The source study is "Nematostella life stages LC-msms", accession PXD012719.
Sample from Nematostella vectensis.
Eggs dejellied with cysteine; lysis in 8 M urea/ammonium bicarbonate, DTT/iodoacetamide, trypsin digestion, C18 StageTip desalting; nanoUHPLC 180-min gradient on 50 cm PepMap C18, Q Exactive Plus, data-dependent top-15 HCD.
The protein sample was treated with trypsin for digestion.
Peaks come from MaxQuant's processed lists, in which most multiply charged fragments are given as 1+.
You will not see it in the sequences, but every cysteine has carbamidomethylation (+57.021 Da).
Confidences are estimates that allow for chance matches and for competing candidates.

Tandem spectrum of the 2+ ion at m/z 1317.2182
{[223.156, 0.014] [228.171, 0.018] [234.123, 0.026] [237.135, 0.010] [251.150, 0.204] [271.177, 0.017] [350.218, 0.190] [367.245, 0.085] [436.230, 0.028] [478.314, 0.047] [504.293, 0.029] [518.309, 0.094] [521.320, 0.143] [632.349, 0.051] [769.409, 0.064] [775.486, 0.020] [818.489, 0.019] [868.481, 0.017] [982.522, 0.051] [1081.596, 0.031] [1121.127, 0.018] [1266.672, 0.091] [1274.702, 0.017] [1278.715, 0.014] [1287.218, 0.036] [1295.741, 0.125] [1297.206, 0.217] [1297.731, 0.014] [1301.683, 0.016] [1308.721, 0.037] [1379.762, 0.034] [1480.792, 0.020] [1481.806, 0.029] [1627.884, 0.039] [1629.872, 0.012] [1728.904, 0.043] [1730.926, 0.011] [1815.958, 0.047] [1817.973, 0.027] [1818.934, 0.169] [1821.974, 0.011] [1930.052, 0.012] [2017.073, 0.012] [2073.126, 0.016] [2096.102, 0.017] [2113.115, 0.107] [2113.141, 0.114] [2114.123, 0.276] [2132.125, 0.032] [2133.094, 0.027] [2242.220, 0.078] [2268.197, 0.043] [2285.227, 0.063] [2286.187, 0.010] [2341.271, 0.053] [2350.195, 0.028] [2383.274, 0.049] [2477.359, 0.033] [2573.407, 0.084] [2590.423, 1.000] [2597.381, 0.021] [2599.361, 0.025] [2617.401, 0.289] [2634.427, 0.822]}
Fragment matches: 518.309: y4 | 632.349: y5 | 769.409: y6 | 868.481: y7 | 982.522: y8 | 1081.596: y9 | 1266.672: y11 | 1379.762: y12 | 1480.792: y13 | 1627.884: y14 | 1728.904: y15 | 1815.958: y16 | 2113.115: y19 | 2383.274: y21 | 251.150: b2 | 350.218: b3 | 521.320: b4 | 818.489: b7 | 2096.102: y19-NH3 | 504.293: b4-NH3 | 223.156: a2 | 1308.721: precursor-NH3++ | 1481.806: y13 13C
Proposed peptide: LHVK(+43.01)PSISTFTLGQVNVHNPFVR
Reliability: 90%
Modified residues: carbamylation on K4 | Elemental formula: C120H189N35O32 | Calculated mass: 2632.4238 Da | Precursor error: -0.7 ppm | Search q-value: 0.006 | Protein's organism: Nematostella vectensis